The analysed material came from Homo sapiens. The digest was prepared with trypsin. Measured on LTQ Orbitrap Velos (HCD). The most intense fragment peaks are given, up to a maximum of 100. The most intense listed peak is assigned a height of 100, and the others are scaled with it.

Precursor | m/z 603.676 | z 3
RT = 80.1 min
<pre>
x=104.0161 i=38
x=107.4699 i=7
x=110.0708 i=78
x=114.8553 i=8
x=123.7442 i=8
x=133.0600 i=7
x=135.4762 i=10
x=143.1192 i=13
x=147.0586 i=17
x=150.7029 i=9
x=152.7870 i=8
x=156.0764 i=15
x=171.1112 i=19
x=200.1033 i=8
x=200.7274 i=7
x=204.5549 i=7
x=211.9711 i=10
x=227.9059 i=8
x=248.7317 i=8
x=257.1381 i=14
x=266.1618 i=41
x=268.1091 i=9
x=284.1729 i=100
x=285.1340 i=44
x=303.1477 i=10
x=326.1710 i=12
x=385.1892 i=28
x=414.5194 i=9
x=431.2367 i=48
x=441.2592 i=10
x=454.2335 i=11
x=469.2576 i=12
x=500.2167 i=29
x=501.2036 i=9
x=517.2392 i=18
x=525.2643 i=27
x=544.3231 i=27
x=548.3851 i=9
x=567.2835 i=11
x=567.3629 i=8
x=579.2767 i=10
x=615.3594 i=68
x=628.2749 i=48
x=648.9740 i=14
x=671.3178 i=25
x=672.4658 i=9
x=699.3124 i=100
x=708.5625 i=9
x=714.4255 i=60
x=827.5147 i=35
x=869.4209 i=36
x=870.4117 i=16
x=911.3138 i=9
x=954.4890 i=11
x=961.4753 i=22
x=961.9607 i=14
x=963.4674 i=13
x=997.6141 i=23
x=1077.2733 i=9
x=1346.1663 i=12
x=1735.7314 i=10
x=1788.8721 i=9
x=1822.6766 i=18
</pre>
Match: ACPLDQAIGLLVAIFHK (0.99)
Mods: none
Chemical formula: C84H137N21O21S
Bond coverage: 12 of 16
Protein match: Protein S100-A6 (S100A6, P06703)
Residues: 2-18
Taxon: Homo sapiens
Observed mass: 1808.006 Da
Order not fixed by the main ion series: A1-L4, H16-K17
Fragment matches: 110.0708: imm. H; 143.1192: internal-IG-CO; 147.0586: a2+; 171.1112: internal-IG; 200.1033: internal-QA; 257.1381: internal-FH-CO; 266.1618: y2-H2O+; 284.1729: y2+; 285.1340: internal-FH; 326.1710: internal-PLD; 385.1892: b4+; 431.2367: y3+; 469.2576: internal-AIFH; 500.2167: b5+; 525.2643: internal-PLDQA; 544.3231: y4+; 615.3594: y5+; 628.2749: b6+; 671.3178: a7+; 699.3124: b7+; 714.4255: y6+; 827.5147: y7+; 869.4209: b9+; 997.6141: y9+